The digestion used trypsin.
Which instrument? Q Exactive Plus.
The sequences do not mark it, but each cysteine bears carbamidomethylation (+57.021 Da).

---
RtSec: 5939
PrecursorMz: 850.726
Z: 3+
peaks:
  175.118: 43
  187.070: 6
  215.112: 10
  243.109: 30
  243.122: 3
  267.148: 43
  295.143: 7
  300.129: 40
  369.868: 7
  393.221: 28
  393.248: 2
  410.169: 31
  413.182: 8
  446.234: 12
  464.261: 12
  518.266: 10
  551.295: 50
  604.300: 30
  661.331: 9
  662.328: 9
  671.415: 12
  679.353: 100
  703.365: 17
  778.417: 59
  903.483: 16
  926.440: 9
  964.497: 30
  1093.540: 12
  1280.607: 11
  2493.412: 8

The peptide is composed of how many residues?
Its length is 21 residues.

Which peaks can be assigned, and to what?
175.118: y1
187.070: int AD
267.148: a2
295.143: b2
393.221: y3
410.169: b3
464.261: y4
551.295: y5
661.331: y6-18
662.328: y6-17
679.353: y6
778.417: y7
964.497: y8
1093.540: y9

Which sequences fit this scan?
  FFDYYGTLTYADEWVQSAFAR: 0.99

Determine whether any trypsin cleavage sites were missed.
Zero missed sites.